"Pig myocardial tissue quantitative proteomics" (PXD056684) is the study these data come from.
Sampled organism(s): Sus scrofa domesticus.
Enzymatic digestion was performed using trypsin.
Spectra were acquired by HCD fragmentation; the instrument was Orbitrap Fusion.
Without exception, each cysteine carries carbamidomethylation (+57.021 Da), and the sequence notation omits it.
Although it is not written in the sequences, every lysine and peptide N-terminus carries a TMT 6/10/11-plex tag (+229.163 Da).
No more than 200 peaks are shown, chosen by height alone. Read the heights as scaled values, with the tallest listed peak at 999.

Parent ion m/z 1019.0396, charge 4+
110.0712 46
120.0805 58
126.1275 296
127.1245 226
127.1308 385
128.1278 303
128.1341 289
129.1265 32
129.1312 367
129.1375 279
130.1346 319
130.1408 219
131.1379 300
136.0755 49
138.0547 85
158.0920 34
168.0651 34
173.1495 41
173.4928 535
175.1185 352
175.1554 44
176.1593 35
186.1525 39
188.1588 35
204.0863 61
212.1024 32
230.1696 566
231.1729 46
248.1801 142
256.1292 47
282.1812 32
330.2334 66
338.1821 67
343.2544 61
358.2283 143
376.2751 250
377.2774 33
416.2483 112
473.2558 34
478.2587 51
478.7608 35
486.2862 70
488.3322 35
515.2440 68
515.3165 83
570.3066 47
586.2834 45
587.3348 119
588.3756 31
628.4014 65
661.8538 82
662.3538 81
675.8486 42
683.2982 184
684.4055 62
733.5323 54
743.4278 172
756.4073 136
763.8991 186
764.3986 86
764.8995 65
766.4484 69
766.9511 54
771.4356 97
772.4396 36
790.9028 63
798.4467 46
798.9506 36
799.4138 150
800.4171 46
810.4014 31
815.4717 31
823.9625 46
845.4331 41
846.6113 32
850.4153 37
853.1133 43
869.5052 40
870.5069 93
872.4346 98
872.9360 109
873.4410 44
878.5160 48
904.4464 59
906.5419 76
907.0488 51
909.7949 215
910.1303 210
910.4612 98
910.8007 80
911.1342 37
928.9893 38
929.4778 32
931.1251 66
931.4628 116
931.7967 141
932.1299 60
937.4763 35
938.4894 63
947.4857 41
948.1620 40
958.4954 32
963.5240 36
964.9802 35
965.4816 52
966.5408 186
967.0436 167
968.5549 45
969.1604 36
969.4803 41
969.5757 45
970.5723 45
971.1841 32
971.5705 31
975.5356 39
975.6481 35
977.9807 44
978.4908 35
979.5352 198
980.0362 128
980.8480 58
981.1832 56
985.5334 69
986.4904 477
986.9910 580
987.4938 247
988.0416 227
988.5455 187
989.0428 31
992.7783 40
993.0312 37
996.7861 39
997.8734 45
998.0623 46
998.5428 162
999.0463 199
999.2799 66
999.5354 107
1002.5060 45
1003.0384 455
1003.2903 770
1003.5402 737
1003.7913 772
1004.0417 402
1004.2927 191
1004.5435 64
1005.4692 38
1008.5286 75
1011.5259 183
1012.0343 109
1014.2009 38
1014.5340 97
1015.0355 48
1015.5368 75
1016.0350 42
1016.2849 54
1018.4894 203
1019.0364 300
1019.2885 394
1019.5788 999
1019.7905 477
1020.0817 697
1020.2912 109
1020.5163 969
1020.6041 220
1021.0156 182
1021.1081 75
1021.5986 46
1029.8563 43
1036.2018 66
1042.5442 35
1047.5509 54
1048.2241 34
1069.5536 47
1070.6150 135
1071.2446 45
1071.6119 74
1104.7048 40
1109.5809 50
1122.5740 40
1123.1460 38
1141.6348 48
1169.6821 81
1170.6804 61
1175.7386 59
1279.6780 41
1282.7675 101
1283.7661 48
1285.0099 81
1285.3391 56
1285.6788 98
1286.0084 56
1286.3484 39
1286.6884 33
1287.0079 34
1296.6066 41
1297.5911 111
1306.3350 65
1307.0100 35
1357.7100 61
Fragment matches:
ion	m/z
p-CH4SO++++ 3rd isotope	1003.7913
p-CH4SO++++ isotope	1003.2903
p-CH4SO++++ 2nd isotope	1003.5402
intact tag	230.1696
p-CH4SO++++	1003.0384
p++++ isotope	1019.2885
reporter	127.1308
reporter	129.1312
y1	175.1185
reporter	130.1346
reporter	128.1278
reporter	131.1379
p++++	1019.0364
reporter	126.1275
reporter	128.1341
reporter	129.1375
reporter	127.1245
reporter	130.1408
b5	799.4138
b1	358.2283
b20+++ 2nd isotope	931.7967
y10	1070.6150
b3	587.3348
b20+++ isotope	931.4628
y12	1282.7675
p-H2O++++	1014.5340
y7	771.4356
y8	870.5069
y11	1169.6821
y15++	906.5419
y10 isotope	1071.6119
b2	486.2862
b20+++	931.1251
a1	330.2334
b6-NH3	938.4894
y6	684.4055
y11 isotope	1170.6804
b20+++ 3rd isotope	932.1299
b13++	904.4464
Imm-F	120.0805
b6++	478.2587
y15++ isotope	907.0488
Imm-Y	136.0755
y12 isotope	1283.7661
b8++	570.3066
b5 isotope	800.4171
intact tag isotope	231.1729
y9	969.5757
y9 isotope	970.5723
b10++	675.8486
b8-NH3	1122.5740
y7 isotope	772.4396
b6++ isotope	478.7608
y1-NH3	158.0920
reporter	129.1265
y9 2nd isotope	971.5705
Top candidate: QQTPDRPSPNM(ox)FYIDPEKGDIVTVVSPALLDR
Match confidence: 99%
Modifications: oxidation on M11
Molecular formula: C175[13C]8H292N44[15N]2O56S
Precursor mass error: -1.3 ppm
Neutral mass: 4072.129 Da
Residues the ladder does not order: P4-D5, P7-S8, P9-N10, M11-Y13, I14-E17, K18-D20, P27-D31